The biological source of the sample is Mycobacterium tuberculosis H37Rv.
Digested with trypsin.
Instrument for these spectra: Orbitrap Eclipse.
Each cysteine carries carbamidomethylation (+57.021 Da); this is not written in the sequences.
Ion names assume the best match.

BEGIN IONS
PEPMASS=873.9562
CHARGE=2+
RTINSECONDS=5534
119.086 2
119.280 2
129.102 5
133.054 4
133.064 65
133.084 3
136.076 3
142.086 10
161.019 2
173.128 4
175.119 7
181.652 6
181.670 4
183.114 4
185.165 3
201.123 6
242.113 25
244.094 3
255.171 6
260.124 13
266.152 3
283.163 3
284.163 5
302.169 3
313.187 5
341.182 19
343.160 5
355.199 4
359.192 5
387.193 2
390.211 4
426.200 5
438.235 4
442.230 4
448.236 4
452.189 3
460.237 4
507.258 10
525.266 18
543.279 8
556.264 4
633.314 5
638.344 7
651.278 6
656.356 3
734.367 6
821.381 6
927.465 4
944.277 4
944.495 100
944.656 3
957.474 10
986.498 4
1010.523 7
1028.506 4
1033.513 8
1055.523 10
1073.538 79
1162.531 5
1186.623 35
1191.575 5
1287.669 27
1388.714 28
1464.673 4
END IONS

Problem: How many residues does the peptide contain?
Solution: Residue count: 17.

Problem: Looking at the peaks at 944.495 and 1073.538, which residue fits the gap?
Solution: Between the peaks lies a gap of 129.043, matching glutamate (E), for which the residue mass is 129.043.

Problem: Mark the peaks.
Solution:
175.119: y1
390.211: y4
633.314: y6
944.495: y9
1073.538: y10
1186.623: y11
1287.669: y12
1388.714: y13
260.124: b3
359.192: b4
460.237: b5
927.465: y9-NH3
1055.523: y10-H2O
242.113: b3-H2O
341.182: b4-H2O
442.230: b5-H2O
543.279: b6-H2O
656.356: b7-H2O
173.128: internal TV-CO
183.114: internal TV-H2O
201.123: internal TV
284.163: internal TVT-H2O
302.169: internal TVT

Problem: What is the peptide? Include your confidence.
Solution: SATVTTIEPLTGWTGGR (very strong, 99%)